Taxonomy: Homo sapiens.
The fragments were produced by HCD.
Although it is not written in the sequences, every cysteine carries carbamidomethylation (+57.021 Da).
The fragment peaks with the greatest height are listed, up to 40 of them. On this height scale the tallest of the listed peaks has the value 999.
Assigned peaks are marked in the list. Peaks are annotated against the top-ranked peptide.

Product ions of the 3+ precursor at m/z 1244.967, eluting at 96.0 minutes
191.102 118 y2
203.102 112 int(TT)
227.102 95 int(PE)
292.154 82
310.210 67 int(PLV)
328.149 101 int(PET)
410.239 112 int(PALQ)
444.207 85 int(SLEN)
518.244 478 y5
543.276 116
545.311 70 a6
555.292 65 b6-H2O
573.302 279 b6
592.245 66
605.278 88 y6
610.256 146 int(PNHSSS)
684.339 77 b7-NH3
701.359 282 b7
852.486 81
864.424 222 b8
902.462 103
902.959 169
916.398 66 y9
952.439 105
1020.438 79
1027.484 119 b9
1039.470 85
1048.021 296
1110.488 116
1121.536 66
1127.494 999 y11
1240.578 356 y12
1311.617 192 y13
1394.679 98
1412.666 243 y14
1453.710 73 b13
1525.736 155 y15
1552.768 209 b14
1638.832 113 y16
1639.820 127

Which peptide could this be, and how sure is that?
#1 GFSPALQYYTDPLVSLENVLLTALPNHSSSPETTA | 90%

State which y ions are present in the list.
y2, y5, y6, y9, y11, y12, y13, y14, y15 and y16.

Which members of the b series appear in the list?
b6, b7, b8, b9, b13 and b14.